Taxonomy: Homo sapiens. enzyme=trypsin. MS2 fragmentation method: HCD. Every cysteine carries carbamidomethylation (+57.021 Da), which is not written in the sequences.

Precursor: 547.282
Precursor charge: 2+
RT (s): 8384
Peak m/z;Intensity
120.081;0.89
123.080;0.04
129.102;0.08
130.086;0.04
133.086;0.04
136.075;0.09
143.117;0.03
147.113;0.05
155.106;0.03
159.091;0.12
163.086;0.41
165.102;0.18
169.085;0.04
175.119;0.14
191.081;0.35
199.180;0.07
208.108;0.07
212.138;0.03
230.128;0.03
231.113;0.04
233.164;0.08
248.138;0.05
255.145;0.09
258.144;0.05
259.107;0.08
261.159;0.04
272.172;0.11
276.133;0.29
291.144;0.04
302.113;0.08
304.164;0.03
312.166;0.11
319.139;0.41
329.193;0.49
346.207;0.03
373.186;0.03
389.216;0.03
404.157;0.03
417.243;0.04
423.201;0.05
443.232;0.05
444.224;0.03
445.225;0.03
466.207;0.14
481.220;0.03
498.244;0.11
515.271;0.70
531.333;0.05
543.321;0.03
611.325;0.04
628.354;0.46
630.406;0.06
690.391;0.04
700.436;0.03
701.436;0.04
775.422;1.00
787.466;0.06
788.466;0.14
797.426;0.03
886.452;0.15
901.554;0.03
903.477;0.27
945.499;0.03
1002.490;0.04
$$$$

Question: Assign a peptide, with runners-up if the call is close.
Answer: [Carbamyl]-FQFLWGPR
Certainty: 0.99

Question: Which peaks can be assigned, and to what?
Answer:
imm. F	120.081
imm. W	159.091
a1	163.086
y1	175.119
b1	191.081
internal-FL-CO	233.164
internal-QF-CO	248.138
y2-NH3	255.145
internal-FL	261.159
y2	272.172
internal-QF	276.133
a2	291.144
b2-NH3	302.113
y3-NH3	312.166
b2	319.139
y3	329.193
internal-QFL	389.216
b3	466.207
y4-NH3	498.244
y4	515.271
y5-NH3	611.325
y5	628.354
y6	775.422
y7-NH3	886.452
y7	903.477

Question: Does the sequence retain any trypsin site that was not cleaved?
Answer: No site was missed.